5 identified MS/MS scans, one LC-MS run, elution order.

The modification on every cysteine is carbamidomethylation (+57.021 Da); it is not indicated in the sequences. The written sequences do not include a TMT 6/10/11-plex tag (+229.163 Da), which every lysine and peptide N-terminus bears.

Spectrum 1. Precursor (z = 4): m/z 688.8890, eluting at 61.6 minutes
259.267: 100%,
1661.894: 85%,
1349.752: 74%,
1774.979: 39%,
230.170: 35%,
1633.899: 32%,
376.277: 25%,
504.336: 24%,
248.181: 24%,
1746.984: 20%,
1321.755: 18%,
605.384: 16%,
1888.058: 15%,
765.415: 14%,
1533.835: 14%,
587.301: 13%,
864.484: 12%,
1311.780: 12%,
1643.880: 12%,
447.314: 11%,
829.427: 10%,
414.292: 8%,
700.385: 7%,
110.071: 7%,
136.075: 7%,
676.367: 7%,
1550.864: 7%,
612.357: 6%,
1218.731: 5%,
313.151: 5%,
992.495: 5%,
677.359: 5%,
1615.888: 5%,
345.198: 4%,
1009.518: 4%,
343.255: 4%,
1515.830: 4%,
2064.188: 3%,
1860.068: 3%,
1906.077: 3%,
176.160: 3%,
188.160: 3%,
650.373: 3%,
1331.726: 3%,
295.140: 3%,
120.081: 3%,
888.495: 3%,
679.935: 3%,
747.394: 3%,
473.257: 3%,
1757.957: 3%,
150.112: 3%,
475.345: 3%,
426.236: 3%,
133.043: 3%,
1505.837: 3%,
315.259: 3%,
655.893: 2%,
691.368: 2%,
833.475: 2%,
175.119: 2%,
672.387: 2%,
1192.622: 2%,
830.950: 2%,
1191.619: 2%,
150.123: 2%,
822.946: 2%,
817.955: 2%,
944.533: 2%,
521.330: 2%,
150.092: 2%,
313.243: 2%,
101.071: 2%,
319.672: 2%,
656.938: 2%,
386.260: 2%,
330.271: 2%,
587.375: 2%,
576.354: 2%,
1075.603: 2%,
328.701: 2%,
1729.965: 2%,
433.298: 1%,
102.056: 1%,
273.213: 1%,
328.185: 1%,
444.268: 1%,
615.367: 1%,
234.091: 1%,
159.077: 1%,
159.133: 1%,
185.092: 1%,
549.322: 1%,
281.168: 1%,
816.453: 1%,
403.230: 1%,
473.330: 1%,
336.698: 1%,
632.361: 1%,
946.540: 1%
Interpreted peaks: 376.277 (y1+ +K), 447.314 (y2+ +A), 504.336 (y3+ +G), 605.384 (y4+ +T), 765.415 (y5+ +C), 864.484 (y6+ +V), 345.198 (b1+ +D), 473.257 (b2+ +Q), 587.301 (b3+ +N), 700.385 (b4+ +I), 829.427 (b5+ +E), 992.495 (b6+ +Y), 1349.752 (b7+ +K), 1533.835 (b9+ +PS), 1661.894 (b10+ +Q), 1774.979 (b11+ +I), 1888.058 (b12+ +I), 944.533 (b12++), 587.375 (y4-H2O+), 1906.077 (y13-NH3+), 1515.830 (b9-H2O+), 1643.880 (b10-H2O+), 822.946 (b10-NH3++), 1757.957 (b11-NH3+), 672.387 (a4+), 1321.755 (a7+), 1505.837 (a9+), 1633.899 (a10+), 1746.984 (a11+), 1860.068 (a12+), 159.077 (int. TG), 185.092 (int. PS), 295.140 (int. PSQ-H2O), 313.151 (int. PSQ), 426.236 (int. PSQI), 521.330 (int. YK), 632.361 (int. EYK-H2O), 650.373 (int. EYK), 101.071 (imm(Q)), 102.056 (imm(E)), 133.043 (imm(C(cam))), 136.075 (imm(Y)), 230.170 (whole tag)
Hits:
  DQNIEYKPSQIIVCTGAK selected as M+1 [high]
Matched intensity: 66% | Backbone bonds with an ion: 16 of 17 | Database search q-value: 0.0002 | Source protein: Aspartate aminotransferase (aspB, P53001) | Order taken from the database: P8-S9

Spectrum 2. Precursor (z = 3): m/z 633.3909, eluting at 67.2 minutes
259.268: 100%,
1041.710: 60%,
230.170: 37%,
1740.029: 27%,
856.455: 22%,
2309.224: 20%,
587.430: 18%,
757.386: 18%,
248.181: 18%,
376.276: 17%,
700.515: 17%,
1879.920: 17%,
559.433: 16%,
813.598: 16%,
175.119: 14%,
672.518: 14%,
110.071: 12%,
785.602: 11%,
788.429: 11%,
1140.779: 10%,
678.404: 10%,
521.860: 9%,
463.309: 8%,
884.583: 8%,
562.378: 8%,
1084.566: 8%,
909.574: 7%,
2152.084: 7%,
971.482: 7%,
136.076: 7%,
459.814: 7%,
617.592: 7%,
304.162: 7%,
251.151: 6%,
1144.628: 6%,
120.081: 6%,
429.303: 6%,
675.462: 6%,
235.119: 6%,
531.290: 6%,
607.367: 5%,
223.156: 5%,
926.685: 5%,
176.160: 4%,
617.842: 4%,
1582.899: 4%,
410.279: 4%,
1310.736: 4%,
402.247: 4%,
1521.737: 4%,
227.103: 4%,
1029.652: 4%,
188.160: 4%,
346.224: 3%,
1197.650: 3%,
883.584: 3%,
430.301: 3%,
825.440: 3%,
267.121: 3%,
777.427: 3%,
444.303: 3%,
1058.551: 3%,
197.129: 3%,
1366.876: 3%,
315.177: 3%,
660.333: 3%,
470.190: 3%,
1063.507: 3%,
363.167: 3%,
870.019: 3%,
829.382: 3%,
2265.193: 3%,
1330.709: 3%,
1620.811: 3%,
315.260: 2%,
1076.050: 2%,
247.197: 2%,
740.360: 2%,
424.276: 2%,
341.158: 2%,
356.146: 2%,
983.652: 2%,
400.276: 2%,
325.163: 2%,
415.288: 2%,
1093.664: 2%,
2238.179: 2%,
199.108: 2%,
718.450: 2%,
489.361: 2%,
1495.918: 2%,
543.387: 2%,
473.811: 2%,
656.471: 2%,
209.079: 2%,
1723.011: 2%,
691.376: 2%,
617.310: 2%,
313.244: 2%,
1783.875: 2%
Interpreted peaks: 175.119 (y1+ +R), 402.247 (y3+ +NL), 531.290 (y4+ +E), 660.333 (y5+ +E), 757.386 (y6+ +P), 856.455 (y7+ +V), 971.482 (y8+ +D), 1084.566 (y9+ +I), 1197.650 (y10+ +I), 1310.736 (y11+ +L), 587.430 (b1+ +K), 700.515 (b2+ +L), 813.598 (b3+ +I), 926.685 (b4+ +I), 1041.710 (b5+ +D), 1140.779 (b6+ +V), 1366.876 (b8+ +PE), 1495.918 (b9+ +E), 740.360 (y6-NH3+), 562.378 (b6-NH3++), 559.433 (a1+), 672.518 (a2+), 785.602 (a3+), 356.146 (int. PEE), 470.190 (int. PEEN), 230.170 (whole tag)
Hits:
  KLIIDVPEENLR selected as M+1 [high]
Matched intensity: 40% | Backbone bonds with an ion: 10 of 11 | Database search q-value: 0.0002 | Source protein: ATP phosphoribosyltransferase (hisG, O34520) | Order taken from the database: N10-L11

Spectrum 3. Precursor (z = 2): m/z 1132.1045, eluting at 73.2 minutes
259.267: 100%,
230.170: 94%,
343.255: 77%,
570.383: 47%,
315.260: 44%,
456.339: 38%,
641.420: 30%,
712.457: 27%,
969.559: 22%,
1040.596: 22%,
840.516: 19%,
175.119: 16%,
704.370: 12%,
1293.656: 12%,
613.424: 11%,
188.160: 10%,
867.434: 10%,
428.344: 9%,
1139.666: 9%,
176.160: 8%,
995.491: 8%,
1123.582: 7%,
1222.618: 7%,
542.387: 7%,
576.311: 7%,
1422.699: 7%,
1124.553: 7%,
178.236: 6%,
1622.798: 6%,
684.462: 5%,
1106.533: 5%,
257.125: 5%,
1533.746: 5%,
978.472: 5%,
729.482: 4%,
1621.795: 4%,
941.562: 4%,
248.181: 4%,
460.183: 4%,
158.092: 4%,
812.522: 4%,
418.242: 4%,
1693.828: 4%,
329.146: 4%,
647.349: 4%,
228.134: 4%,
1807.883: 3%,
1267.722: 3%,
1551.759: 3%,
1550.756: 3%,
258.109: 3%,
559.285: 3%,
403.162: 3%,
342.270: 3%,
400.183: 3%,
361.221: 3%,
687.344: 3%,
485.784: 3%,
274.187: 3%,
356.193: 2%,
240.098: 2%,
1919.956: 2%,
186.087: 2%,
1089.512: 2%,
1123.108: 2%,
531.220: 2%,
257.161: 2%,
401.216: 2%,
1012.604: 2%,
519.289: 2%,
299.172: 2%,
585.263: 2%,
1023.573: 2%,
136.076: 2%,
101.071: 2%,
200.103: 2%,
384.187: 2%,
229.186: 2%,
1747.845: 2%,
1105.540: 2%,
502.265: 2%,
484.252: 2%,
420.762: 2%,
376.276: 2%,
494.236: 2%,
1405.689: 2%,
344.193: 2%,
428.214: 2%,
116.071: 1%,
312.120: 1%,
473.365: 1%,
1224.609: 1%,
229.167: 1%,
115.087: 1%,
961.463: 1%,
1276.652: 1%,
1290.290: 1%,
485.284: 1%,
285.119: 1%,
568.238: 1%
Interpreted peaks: 175.119 (y1+ +R), 274.187 (y2+ +V), 361.221 (y3+ +S), 418.242 (y4+ +G), 519.289 (y5+ +T), 576.311 (y6+ +G), 647.349 (y7+ +A), 704.370 (y8+ +G), 867.434 (y9+ +Y), 995.491 (y10+ +Q), 1222.618 (y12+ +VQ), 1293.656 (y13+ +A), 1422.699 (y14+ +E), 1550.756 (y15+ +Q), 1621.795 (y16+ +A), 1919.956 (y19+ +INA), 343.255 (b1+ +L), 456.339 (b2+ +I), 570.383 (b3+ +N), 641.420 (b4+ +A), 712.457 (b5+ +A), 840.516 (b6+ +Q), 969.559 (b7+ +E), 1040.596 (b8+ +A), 1139.666 (b9+ +V), 1267.722 (b10+ +Q), 158.092 (y1-NH3+), 257.161 (y2-NH3+), 344.193 (y3-NH3+), 401.216 (y4-NH3+), 502.265 (y5-NH3+), 559.285 (y6-NH3+), 687.344 (y8-NH3+), 978.472 (y10-NH3+), 1105.540 (y11-H2O+), 1106.533 (y11-NH3+), 1533.746 (y15-NH3+), 1023.573 (b8-NH3+), 315.260 (a1+), 428.344 (a2+), 542.387 (a3+), 613.424 (a4+), 684.462 (a5+), 812.522 (a6+), 941.562 (a7+), 1012.604 (a8+), 186.087 (int. NA), 200.103 (int. AQ), 228.134 (int. IN), 240.098 (int. QE-H2O), 257.125 (int. QQ), 258.109 (int. QE), 299.172 (int. INA), 329.146 (int. AQE), 356.193 (int. VQQ), 400.183 (int. AAQE), 428.214 (int. QEAV), 101.071 (imm(Q)), 136.076 (imm(Y)), 230.170 (whole tag), 1551.759 (y15+ M+1), 1622.798 (y16+ M+1)
Hits:
  LINAAQEAVQQYGAGTGSVR selected as M+1 [high]
Matched intensity: 76% | Backbone bonds with an ion: 19 of 19 | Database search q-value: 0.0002 | Source protein: 8-amino-7-oxononanoate synthase 1 (kbl, O31777) | Order taken from the database: none

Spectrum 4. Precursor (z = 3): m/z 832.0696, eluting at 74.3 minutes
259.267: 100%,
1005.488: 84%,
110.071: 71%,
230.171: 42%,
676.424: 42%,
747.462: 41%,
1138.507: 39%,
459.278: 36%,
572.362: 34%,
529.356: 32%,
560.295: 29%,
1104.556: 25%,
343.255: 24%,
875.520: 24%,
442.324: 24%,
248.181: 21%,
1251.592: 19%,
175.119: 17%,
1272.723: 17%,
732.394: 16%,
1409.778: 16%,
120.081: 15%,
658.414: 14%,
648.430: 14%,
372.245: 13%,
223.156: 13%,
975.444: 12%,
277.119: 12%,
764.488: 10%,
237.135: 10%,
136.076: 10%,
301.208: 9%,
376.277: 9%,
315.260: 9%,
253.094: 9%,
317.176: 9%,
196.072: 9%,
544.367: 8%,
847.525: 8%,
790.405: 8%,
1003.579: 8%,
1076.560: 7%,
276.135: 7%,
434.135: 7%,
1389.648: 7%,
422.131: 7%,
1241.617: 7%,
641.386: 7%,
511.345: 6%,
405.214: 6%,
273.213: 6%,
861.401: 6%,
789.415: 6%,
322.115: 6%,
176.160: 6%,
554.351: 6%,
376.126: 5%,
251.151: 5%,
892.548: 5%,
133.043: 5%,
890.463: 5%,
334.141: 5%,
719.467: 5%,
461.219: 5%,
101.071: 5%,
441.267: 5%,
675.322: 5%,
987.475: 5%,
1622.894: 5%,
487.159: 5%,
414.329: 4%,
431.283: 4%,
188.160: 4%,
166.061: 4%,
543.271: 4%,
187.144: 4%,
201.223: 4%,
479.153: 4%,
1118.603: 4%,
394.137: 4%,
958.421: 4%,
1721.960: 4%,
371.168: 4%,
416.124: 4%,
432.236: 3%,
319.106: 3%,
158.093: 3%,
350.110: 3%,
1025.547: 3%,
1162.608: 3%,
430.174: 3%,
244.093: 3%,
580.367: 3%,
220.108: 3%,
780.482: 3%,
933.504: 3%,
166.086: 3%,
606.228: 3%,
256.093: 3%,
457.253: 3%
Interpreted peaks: 175.119 (y1+ +R), 432.236 (y3+ +WA), 560.295 (y4+ +Q), 675.322 (y5+ +D), 861.401 (y6+ +W), 975.444 (y7+ +N), 1138.507 (y8+ +Y), 1251.592 (y9+ +I), 301.208 (b1+ +A), 372.245 (b2+ +A), 459.278 (b3+ +S), 572.362 (b4+ +I), 732.394 (b5+ +C), 789.415 (b6+ +G), 890.463 (b7+ +T), 1005.488 (b8+ +D), 1104.556 (b9+ +V), 1241.617 (b10+ +H), 158.093 (y1-NH3+), 543.271 (y4-NH3+), 958.421 (y7-NH3+), 441.267 (b3-H2O+), 554.351 (b4-H2O+), 987.475 (b8-H2O+), 273.213 (a1+), 431.283 (a3+), 544.367 (a4+), 1076.560 (a9+), 319.106 (int. CGT), 430.174 (int. WDQ), 434.135 (int. CGTD), 101.071 (imm(Q)), 110.071 (imm(H)), 133.043 (imm(C(cam))), 136.076 (imm(Y)), 230.171 (whole tag)
Hits:
  AASICGTDVHIYNWDQWAR selected as M+2 [high]
Matched intensity: 46% | Backbone bonds with an ion: 17 of 18 | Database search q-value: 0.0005 | Source protein: L-threonine 3-dehydrogenase (tdh, O31776) | Order taken from the database: W17-A18

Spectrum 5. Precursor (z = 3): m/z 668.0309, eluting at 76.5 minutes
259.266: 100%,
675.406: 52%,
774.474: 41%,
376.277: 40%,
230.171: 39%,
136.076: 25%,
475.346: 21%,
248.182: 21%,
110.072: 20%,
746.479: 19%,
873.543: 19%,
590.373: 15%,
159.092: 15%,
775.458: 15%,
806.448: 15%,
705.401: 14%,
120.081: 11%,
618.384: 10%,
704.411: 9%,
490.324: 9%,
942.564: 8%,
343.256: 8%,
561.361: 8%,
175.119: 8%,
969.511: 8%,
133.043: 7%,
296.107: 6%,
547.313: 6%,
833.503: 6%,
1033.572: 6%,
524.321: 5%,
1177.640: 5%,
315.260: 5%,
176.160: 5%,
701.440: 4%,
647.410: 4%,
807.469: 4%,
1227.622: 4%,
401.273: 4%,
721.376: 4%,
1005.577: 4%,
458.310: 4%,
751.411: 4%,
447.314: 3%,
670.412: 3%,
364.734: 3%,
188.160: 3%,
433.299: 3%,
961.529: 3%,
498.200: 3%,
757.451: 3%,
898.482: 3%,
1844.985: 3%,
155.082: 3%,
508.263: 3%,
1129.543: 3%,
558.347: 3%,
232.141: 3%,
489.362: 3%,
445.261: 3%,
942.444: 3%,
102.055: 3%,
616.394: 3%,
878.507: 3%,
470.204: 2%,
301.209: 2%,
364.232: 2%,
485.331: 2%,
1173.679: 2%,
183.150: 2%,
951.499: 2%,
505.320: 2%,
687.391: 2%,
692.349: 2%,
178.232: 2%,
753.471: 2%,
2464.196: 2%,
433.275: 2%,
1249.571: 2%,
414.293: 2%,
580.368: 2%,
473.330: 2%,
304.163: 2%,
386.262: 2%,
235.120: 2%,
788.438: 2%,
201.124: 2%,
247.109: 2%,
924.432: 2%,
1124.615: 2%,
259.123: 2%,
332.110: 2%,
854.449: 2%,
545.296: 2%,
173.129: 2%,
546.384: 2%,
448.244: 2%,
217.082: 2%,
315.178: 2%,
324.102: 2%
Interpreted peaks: 376.277 (y1+ +K), 475.346 (y2+ +V), 590.373 (y3+ +D), 705.401 (y4+ +N[+0.9840]), 806.448 (y5+ +T), 969.511 (y6+ +Y), 1129.543 (y7+ +C), 343.256 (b1+ +L), 490.324 (b2+ +F), 561.361 (b3+ +A), 618.384 (b4+ +G), 675.406 (b5+ +G), 774.474 (b6+ +V), 873.543 (b7+ +V), 1033.572 (b8+ +C), 687.391 (y4-H2O+), 788.438 (y5-H2O+), 951.499 (y6-H2O+), 315.260 (a1+), 647.410 (a5+), 746.479 (a6+), 1005.577 (a8+), 217.082 (int. TN[+0.9840]), 296.107 (int. CY-CO), 324.102 (int. CY), 332.110 (int. TN[+0.9840]D), 120.081 (imm(F)), 133.043 (imm(C(cam))), 136.076 (imm(Y)), 230.171 (whole tag)
Hits:
  LFAGGVVCYTN[+0.9840]DVK [high]
Matched intensity: 52% | Backbone bonds with an ion: 13 of 13 | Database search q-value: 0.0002 | Source protein: Putative competence-damage inducible protein (cinA, P46323) | Order taken from the database: none

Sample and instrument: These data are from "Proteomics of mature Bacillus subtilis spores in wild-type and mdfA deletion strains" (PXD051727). The analysed material came from Bacillus subtilis PY79. Conditions of this sample: strain: PY79; material: mature spores; extract: high pH reversed-phase peptide fraction; fraction: 5. Digestion enzyme: trypsin. Instrument | Orbitrap Fusion.